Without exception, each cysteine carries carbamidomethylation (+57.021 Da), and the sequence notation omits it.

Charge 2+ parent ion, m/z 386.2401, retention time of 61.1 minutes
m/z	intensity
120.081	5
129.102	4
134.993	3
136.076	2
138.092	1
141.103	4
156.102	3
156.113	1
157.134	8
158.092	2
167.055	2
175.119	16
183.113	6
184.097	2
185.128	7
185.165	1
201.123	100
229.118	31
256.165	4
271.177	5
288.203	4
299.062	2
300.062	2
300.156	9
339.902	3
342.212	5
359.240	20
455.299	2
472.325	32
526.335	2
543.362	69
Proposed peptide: DLALAIR
Confidence in the match: firm
PTMs: none
Elemental formula: C34H62N10O10
Calculated mass: 770.4650 Da
Explained intensity: 88%
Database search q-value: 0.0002
Protein's organism: Homo sapiens
Observed mass: 770.466 Da
Order not shown by the fragments: D1-L2
Peaks accounted for: 157.134 internal LA-CO | 158.092 y1-NH3 | 175.119 y1 | 185.128 internal LA | 201.123 a2 | 229.118 b2 | 256.165 internal ALA | 271.177 y2-NH3 | 288.203 y2 | 300.156 b3 | 342.212 y3-NH3 | 359.240 y3 | 455.299 y4-NH3 | 472.325 y4 | 526.335 y5-NH3 | 543.362 y5

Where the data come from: Species of origin: Homo sapiens. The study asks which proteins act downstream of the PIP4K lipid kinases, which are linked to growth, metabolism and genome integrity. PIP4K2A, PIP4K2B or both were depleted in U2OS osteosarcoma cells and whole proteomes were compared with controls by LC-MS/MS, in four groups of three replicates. Sample details: strain: U2OS; material: cells. enzyme=trypsin. Data were collected on Q Exactive.